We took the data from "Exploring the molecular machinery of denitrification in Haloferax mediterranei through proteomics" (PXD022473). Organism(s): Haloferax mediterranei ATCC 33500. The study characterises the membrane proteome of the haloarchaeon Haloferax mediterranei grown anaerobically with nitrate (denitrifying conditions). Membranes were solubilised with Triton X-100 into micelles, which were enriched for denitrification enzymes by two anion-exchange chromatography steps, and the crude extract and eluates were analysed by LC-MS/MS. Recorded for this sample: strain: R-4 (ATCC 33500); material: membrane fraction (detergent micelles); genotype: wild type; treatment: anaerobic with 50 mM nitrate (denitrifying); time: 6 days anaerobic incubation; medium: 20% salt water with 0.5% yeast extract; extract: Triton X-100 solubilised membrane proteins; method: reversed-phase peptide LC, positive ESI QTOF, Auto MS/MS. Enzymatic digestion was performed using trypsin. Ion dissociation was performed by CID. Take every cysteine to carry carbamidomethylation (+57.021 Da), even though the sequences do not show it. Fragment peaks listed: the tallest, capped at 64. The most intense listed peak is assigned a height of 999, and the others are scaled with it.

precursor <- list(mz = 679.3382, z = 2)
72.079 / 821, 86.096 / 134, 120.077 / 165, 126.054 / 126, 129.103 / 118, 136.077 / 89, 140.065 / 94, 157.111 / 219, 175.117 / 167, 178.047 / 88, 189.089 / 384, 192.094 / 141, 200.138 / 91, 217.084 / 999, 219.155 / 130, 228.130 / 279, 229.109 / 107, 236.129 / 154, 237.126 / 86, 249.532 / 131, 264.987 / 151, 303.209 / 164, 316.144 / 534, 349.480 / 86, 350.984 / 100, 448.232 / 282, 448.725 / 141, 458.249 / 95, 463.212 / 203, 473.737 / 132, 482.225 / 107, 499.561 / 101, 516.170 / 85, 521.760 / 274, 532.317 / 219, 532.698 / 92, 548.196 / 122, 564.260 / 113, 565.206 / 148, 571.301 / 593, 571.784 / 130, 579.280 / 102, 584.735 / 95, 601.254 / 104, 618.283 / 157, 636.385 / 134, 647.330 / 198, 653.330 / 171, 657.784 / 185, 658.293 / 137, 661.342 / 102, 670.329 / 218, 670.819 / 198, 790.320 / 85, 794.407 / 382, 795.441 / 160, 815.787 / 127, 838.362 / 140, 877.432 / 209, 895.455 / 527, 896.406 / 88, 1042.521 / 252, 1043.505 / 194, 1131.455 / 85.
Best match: SEVFTFDTQKR 99%
Mods: none
Molecular formula: C60H92N16O20
Monoisotopic mass: 1356.6674 Da
Bonds covered: 8 of 10
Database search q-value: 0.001
Measured neutral mass: 1356.662 Da
Termini: one end was not made by the enzyme
Order not shown by the fragments: S1-E2, T8-Q9
Peak labels: b2 217.084, Imm-V 72.079, y9^2+ 571.301, b3 316.144, y7 895.455, a2 189.089, y6 794.407, y7^2+ 448.232, y8^2+ 521.760, y8 1042.521, y4 532.317, precursor-H2O^2+ 670.329, y7-H2O 877.432, b4 463.212, precursor-NH3^2+ 670.819, y5 647.330, y1 175.117, Imm-F 120.077, y2 303.209, b5 564.260